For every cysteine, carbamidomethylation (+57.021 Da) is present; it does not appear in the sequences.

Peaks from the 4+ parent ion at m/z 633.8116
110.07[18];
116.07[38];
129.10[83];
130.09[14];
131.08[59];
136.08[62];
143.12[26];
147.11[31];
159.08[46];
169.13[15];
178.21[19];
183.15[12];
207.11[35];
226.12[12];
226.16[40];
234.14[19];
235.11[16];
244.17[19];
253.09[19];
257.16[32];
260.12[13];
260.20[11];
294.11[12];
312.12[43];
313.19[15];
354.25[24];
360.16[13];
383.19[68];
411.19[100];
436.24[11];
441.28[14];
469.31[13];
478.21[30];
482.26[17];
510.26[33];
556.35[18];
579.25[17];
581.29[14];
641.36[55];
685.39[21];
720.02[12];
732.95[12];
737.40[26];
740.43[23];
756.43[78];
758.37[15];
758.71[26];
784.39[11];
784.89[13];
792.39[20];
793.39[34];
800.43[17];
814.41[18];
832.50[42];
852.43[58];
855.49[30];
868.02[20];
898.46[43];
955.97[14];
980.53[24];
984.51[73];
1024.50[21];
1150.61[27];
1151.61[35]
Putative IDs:
1. SATPQHDPIEQSNFKN(+0.98)SLTTTSK (almost certain)
Mods: deamidation on N16
Molecular formula: C107H170N30O41
Explained intensity: 34%
Bond coverage: 12 of 22
Measured neutral mass: 2531.217 Da
What each peak is:
imm. H 110.07
y1-H2O 129.10
y1-NH3 130.09
a2 131.08
y1 147.11
b2 159.08
y2 234.14
b3 260.12
b7-H2O++ 360.16
y4 436.24
internal PQHD 478.21
y7 737.40
y20+++ 758.37
y20+++ isotope 758.71
y14-H2O++ 784.39
y14-H2O++ isotope 784.89
y14++ 793.39
y8 852.43
y16++ 898.46
y17++ 955.97
y9 980.53
y18++ 1024.50

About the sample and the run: Organism: Borreliella burgdorferi. Sample conditions: run type: fraction series; strain: B31-5A4; extract: total proteome, high pH reversed-phase fractionation; fraction: fraction 13.